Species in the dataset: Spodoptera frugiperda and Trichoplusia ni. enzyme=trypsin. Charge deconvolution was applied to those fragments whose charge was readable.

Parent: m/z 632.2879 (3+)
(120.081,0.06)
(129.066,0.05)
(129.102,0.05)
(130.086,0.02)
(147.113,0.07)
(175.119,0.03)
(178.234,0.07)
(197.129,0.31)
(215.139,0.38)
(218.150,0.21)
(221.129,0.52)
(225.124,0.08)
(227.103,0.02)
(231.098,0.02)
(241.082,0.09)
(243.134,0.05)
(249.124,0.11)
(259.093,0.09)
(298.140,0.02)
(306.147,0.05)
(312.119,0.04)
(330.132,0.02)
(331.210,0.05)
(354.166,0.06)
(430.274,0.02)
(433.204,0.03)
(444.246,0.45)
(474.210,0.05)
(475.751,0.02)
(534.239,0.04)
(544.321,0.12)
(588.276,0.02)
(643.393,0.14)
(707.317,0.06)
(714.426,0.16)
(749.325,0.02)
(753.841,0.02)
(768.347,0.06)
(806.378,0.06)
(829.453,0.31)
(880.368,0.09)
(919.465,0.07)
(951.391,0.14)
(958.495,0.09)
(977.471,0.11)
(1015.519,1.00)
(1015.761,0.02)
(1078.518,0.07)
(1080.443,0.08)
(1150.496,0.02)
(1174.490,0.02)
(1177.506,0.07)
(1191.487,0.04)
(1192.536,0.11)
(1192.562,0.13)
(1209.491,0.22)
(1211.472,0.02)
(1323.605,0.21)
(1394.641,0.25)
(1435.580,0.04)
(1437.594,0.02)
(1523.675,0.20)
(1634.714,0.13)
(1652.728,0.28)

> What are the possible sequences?
* EIEEAMNTFDRDPEAK (confidence 99%)

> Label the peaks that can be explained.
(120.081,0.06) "F immonium"
(129.066,0.05) "none"
(129.102,0.05) "y1-H2O"
(130.086,0.02) "y1-NH3"
(147.113,0.07) "y1"
(175.119,0.03) "none"
(178.234,0.07) "none"
(197.129,0.31) "none"
(215.139,0.38) "a2"
(218.150,0.21) "y2"
(221.129,0.52) "none"
(225.124,0.08) "b2-H2O"
(227.103,0.02) "none"
(231.098,0.02) "none"
(241.082,0.09) "none"
(243.134,0.05) "b2"
(249.124,0.11) "none"
(259.093,0.09) "none"
(298.140,0.02) "int(PEA)"
(306.147,0.05) "none"
(312.119,0.04) "int(EEA-H2O)"
(330.132,0.02) "int(EEA)"
(331.210,0.05) "none"
(354.166,0.06) "b3-H2O"
(430.274,0.02) "none"
(433.204,0.03) "none"
(444.246,0.45) "y4"
(474.210,0.05) "none"
(475.751,0.02) "none"
(534.239,0.04) "none"
(544.321,0.12) "none"
(588.276,0.02) "y10-NH3++"
(643.393,0.14) "none"
(707.317,0.06) "none"
(714.426,0.16) "none"
(749.325,0.02) "none"
(753.841,0.02) "none"
(768.347,0.06) "none"
(806.378,0.06) "none"
(829.453,0.31) "none"
(880.368,0.09) "none"
(919.465,0.07) "none"
(951.391,0.14) "none"
(958.495,0.09) "none"
(977.471,0.11) "y8"
(1015.519,1.00) "none"
(1015.761,0.02) "none"
(1078.518,0.07) "y9"
(1080.443,0.08) "none"
(1150.496,0.02) "none"
(1174.490,0.02) "none"
(1177.506,0.07) "none"
(1191.487,0.04) "none"
(1192.536,0.11) "none"
(1192.562,0.13) "y10"
(1209.491,0.22) "none"
(1211.472,0.02) "none"
(1323.605,0.21) "y11"
(1394.641,0.25) "y12"
(1435.580,0.04) "none"
(1437.594,0.02) "none"
(1523.675,0.20) "y13"
(1634.714,0.13) "y14-H2O"
(1652.728,0.28) "y14"

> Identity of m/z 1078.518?
m/z 1078.518 is due to y9, that is, the last 9 residues (TFDRDPEAK), charge 1+.

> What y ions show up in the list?
y1, y2, y4, y8, y9, y10, y11, y12, y13 and y14.

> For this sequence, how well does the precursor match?
m/z (calc) = 632.2878; error = +0.2 ppm.